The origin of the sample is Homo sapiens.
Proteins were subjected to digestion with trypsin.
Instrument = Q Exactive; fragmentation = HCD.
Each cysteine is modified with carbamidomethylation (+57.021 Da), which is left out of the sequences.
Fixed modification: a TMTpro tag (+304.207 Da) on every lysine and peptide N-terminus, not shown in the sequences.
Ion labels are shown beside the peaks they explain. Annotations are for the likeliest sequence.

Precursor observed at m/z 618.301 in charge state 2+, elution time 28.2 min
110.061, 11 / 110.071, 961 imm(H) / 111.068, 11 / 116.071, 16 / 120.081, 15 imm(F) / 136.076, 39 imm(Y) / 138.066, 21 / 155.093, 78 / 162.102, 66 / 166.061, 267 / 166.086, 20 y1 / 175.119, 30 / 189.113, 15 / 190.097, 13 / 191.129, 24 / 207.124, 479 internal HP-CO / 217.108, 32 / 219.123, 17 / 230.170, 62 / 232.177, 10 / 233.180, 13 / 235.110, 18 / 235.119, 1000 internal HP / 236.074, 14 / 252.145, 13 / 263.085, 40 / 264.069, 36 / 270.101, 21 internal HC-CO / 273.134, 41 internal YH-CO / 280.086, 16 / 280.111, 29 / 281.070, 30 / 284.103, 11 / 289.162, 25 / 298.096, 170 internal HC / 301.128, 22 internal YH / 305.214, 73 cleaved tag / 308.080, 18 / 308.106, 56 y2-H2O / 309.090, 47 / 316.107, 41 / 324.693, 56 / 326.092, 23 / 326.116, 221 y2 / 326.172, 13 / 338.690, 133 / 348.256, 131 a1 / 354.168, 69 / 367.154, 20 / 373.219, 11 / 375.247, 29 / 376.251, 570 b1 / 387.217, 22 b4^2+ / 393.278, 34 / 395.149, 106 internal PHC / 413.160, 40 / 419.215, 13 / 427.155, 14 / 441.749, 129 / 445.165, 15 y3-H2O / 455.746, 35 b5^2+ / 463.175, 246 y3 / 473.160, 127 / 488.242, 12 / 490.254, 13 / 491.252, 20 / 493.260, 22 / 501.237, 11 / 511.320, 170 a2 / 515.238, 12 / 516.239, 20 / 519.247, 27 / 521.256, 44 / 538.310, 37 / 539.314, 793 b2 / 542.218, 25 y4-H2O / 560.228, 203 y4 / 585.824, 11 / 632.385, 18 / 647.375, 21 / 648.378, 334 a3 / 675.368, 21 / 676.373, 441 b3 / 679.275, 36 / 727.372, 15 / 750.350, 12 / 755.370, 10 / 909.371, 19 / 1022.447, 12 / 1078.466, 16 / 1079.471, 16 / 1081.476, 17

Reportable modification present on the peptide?
Nope.

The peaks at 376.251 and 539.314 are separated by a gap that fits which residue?
Gap: 163.063 | Match: tyrosine (Y) | Residue mass: 163.063

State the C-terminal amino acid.
Residue: phenylalanine (F).

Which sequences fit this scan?
AYHPHCF (prob. 99%)

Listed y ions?
y1, y2, y3 and y4.

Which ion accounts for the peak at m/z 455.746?
m/z 455.746 is labelled b5^2+, which refers to the first 5 residues (AYHPH), charge 2+.

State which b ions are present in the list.
b1, b2, b3, b4 and b5.

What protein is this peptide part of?
Zyxin (ZYX, Q15942), residues 462 to 468; the same sequence is also encoded elsewhere (other genes: 1).